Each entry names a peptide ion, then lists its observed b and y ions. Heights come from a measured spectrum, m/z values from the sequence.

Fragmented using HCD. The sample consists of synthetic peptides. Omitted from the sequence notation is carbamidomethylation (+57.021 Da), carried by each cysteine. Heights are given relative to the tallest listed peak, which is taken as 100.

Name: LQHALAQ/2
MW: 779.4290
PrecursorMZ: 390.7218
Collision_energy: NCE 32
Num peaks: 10
147.08 100 y(1)
218.11 28 y(2)
225.63 2 b(4)²⁺
242.15 5 b(2)
282.17 2 b(5)²⁺
379.21 65 b(3)
450.25 74 b(4)
539.29 2 y(5)
563.33 35 b(5)
634.37 13 b(6)

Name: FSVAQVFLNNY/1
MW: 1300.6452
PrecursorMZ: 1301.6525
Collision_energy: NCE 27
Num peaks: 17
235.11 2 b(2)
296.12 5 y(2)
334.18 11 b(3)
405.21 18 b(4)
410.17 19 y(3)
523.25 13 y(4)
533.27 43 b(5)
632.34 100 b(6)
670.32 39 y(5)
769.39 20 y(6)
779.41 55 b(7)
892.49 44 b(8)
897.45 13 y(7)
968.48 7 y(8)
1006.54 25 b(9)
1067.55 3 y(9)
1120.58 26 b(10)

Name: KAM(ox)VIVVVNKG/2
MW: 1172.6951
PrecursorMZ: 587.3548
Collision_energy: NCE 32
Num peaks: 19
200.14 9 b(2)
204.13 54 y(2)
318.18 34 y(3)
329.70 3 b(6)²⁺
347.17 9 b(3)
379.24 7 b(7)²⁺
417.25 16 y(4)
446.24 19 b(4)
516.31 15 y(5)
559.33 36 b(5)
615.38 18 y(6)
658.40 75 b(6)
728.47 21 y(7)
757.46 100 b(7)
827.53 7 y(8)
856.53 54 b(8)
970.58 18 b(9)
974.57 7 y(9)
1045.61 15 y(10)

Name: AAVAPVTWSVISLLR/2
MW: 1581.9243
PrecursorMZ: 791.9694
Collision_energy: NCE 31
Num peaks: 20
143.08 8 b(2)
175.12 4 y(1)
242.15 64 b(3)
288.20 2 y(2)
313.19 12 b(4)
401.29 2 y(3)
410.24 3 b(5)
488.32 8 y(4)
509.31 1 b(6)
601.40 9 y(5)
635.88 16 y(11)²⁺
671.40 4 y(12)²⁺
700.47 8 y(6)
787.50 27 y(7)
973.58 27 y(8)
1074.63 44 y(9)
1173.70 11 y(10)
1270.75 100 y(11)
1341.79 12 y(12)
1440.86 1 y(13)

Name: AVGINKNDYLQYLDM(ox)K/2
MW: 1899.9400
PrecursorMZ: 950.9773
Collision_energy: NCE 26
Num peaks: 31
147.11 5 y(1)
171.11 6 b(2)
228.13 19 b(3)
294.15 100 y(2)
341.22 6 b(4)
409.18 41 y(3)
455.26 6 b(5)
522.26 24 y(4)
583.36 7 b(6)
608.82 5 b(11)²⁺
685.32 34 y(5)
697.40 7 b(7)
780.87 27 y(12)²⁺
804.41 4 b(14)²⁺
812.43 26 b(8)
813.38 22 y(6)
837.41 14 y(13)²⁺
865.92 63 y(14)²⁺
877.92 5 b(15)²⁺
926.47 18 y(7)
975.49 13 b(9)
1088.57 18 b(10)
1089.53 28 y(8)
1204.56 17 y(9)
1216.63 23 b(11)
1318.60 32 y(10)
1379.70 13 b(12)
1446.69 5 y(11)
1492.78 14 b(13)
1560.74 6 y(12)
1607.81 29 b(14)

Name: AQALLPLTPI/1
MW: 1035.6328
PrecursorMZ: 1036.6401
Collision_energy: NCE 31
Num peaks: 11
200.10 27 b(2)
229.15 91 y(2)
271.14 88 b(3)
330.20 46 y(3)
384.22 100 b(4)
497.31 35 b(5)
540.34 77 y(5)
594.36 14 b(6)
653.42 10 y(6)
707.45 5 b(7)
808.49 16 b(8)

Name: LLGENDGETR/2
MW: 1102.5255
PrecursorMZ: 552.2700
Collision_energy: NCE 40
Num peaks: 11
175.12 16 y(1)
227.18 14 b(2)
276.17 39 y(2)
284.20 5 b(3)
405.21 2 y(3)
462.23 66 y(4)
577.26 10 y(5)
691.30 27 y(6)
820.34 9 y(7)
877.36 100 y(8)
990.45 14 y(9)

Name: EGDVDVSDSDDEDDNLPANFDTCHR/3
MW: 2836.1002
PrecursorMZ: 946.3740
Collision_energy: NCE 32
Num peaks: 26
175.12 15 y(1)
187.07 2 b(2)
302.10 24 b(3)
312.18 6 y(2)
401.17 4 b(4)
418.18 1 y(6)²⁺
472.21 6 y(3)
475.20 3 y(7)²⁺
510.72 2 y(8)²⁺
516.19 12 b(5)
559.25 20 y(9)²⁺
573.26 24 y(4)
615.26 5 b(6)
615.79 2 y(10)²⁺
688.28 13 y(5)
835.35 12 y(6)
852.36 2 y(14)²⁺
949.39 14 y(7)
1010.90 1 y(17)²⁺
1020.43 11 y(8)
1111.93 3 y(19)²⁺
1117.48 100 y(9)
1230.57 5 y(10)
1344.61 4 y(11)
1459.64 2 y(12)
1574.67 2 y(13)

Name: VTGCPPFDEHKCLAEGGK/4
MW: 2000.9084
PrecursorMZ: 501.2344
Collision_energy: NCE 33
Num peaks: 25
131.08 2 y(3)²⁺
147.11 5 y(1)
201.12 15 b(2)
204.13 5 y(2)
261.16 21 y(3)
390.20 10 y(4)
418.18 6 b(4)
431.73 5 y(8)²⁺
461.24 10 y(5)
496.57 9 y(13)³⁺
500.26 8 y(9)²⁺
515.23 3 b(5)
528.92 35 y(14)³⁺
564.78 4 y(10)²⁺
574.32 7 y(6)
622.29 13 y(11)²⁺
695.82 14 y(12)²⁺
734.35 17 y(7)
744.35 57 y(13)²⁺
792.88 100 y(14)²⁺
862.45 10 y(8)
999.50 5 y(9)
1128.55 3 y(10)
1243.57 2 y(11)
1390.64 2 y(12)

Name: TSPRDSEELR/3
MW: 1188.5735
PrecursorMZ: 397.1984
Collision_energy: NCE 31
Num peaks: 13
175.12 10 y(1)
189.09 10 b(2)
279.14 1 b(5)²⁺
288.20 24 y(2)
417.25 7 y(3)
452.73 2 y(7)²⁺
501.25 100 y(8)²⁺
544.77 23 y(9)²⁺
546.29 2 y(4)
557.27 2 b(5)
633.32 5 y(5)
748.35 7 y(6)
773.34 1 b(7)

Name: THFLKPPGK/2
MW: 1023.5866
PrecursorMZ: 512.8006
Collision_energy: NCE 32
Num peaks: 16
147.11 3 y(1)
204.13 2 y(2)
239.11 99 b(2)
301.19 9 y(3)
362.71 2 b(6)²⁺
386.18 32 b(3)
398.24 100 y(4)
411.24 2 b(7)²⁺
439.75 2 b(8)²⁺
462.28 38 y(8)²⁺
499.27 8 b(4)
526.33 16 y(5)
627.36 3 b(5)
639.42 19 y(6)
724.41 2 b(6)
786.49 71 y(7)